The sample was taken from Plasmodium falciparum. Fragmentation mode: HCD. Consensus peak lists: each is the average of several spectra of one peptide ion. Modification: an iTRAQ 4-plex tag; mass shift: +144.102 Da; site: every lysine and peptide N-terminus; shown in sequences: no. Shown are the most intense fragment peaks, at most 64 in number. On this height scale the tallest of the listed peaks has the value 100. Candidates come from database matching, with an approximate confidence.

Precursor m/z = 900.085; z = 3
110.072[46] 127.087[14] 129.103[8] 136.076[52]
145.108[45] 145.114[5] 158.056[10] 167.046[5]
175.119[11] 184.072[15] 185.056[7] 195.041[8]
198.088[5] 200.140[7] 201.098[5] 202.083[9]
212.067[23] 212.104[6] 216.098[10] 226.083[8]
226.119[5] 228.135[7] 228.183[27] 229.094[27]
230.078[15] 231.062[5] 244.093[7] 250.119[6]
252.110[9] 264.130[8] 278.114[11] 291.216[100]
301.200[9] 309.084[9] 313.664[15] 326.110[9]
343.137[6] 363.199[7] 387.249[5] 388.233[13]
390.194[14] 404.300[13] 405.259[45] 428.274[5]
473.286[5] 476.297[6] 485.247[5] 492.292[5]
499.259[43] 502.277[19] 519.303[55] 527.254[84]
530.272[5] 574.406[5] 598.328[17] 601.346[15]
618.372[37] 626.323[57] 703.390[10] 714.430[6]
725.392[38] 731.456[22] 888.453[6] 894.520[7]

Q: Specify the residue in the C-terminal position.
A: The residue is lysine (K).

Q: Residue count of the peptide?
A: It contains 20 residues.

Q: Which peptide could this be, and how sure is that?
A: {"MNHVVYNDDDDNNNYLVNNK": "99%"}

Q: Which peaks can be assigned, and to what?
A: 110.072: imm. H, 136.076: imm. Y, 145.108: whole tag, 201.098: internal NN-CO, 202.083: internal ND-CO, 229.094: internal NN, 230.078: internal ND, 231.062: internal DD, 250.119: internal YN-CO, 252.110: internal NH, 264.130: b3 2+, 278.114: internal YN, 291.216: y1, 313.664: b4 2+, 343.137: internal NNN, 363.199: b5 2+, 387.249: y2-H2O, 388.233: y2-NH3, 390.194: b2, 405.259: y2, 499.259: a3, 502.277: y3-NH3, 519.303: y3, 527.254: b3, 598.328: a4, 601.346: y4-NH3, 618.372: y4, 626.323: b4, 714.430: y5-NH3, 725.392: b5, 731.456: y5, 888.453: b6, 894.520: y6

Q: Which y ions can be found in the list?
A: y1, y2, y3, y4, y5 and y6.

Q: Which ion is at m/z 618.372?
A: That peak, m/z 618.372, is y4: the last 4 residues (VNNK), charge 1+.

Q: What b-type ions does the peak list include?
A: b2, b3, b4, b5 and b6.